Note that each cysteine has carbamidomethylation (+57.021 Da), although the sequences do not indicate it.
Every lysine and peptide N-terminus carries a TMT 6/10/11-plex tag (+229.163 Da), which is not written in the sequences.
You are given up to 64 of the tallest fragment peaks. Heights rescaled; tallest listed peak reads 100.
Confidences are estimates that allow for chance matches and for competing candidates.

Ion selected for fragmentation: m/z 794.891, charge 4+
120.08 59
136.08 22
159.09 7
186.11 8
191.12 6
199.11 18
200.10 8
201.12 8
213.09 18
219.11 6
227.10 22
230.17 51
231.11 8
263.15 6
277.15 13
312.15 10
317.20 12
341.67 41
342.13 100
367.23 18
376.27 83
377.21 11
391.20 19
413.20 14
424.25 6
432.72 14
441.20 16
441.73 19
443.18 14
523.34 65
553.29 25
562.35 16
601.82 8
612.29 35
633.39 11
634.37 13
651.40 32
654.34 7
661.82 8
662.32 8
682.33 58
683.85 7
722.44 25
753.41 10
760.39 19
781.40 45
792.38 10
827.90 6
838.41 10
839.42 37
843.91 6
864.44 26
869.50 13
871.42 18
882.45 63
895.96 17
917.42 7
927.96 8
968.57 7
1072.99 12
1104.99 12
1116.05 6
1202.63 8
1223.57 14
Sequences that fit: {"HGEEVTPEDVLSAAM[Oxidation]YPDVFAQFK and a sodium ion in place of a proton (+21.982 Da), position not fixed by the fragments": "good, 90%"}
Fragment matches: 376.27 (y1+ +K), 523.34 (y2+ +F), 651.40 (y3+ +Q), 722.44 (y4+ +A), 869.50 (y5+ +F), 968.57 (y6+ +V), 1202.63 (y8+ +PD[Cation:Na]), 601.82 (y8++), 792.38 (y11++ +AM[Oxidation]Y), 827.90 (y12++ +A), 871.42 (y13++ +S), 927.96 (y14++ +L), 367.23 (b1+ +H), 424.25 (b2+ +G), 553.29 (b3+ +E), 277.15 (b3++), 682.33 (b4+ +E), 341.67 (b4++), 781.40 (b5+ +V), 391.20 (b5++), 882.45 (b6+ +T), 441.73 (b6++), 1223.57 (b9+ +PED), 612.29 (b9++), 661.82 (b10++ +V), 1104.99 (b18++), 633.39 (y3-H2O+), 634.37 (y3-NH3+), 760.39 (y11-CH4SO++), 839.42 (y13-CH4SO++), 895.96 (y14-CH4SO++), 864.44 (b6-H2O+), 432.72 (b6-H2O++), 654.34 (a4+), 753.41 (a5+), 191.12 (internal-FA-CO), 199.11 (internal-TP), 200.10 (internal-AQ), 201.12 (internal-VT), 219.11 (internal-FA), 227.10 (internal-PE), 342.13 (internal-PED), 441.20 (internal-PEDV), 443.18 (internal-TPED), 120.08 (immonium F), 136.08 (immonium Y), 230.17 (tag ion), 662.32 (b10++ iso1)

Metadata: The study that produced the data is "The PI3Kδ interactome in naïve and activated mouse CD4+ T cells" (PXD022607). In terms of species, the sample is from Mus musculus. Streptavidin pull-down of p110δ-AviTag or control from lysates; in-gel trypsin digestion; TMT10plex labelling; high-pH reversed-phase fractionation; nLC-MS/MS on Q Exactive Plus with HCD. Sample conditions: material: CD4+ T cell blasts; extract: streptavidin affinity purification; mixed: p110δ-AviTag vs control pull-down, unstimulated vs TCR-stimulated. Proteins were proteolysed with trypsin. The instrument was Q Exactive Plus, and the fragmentation method was HCD.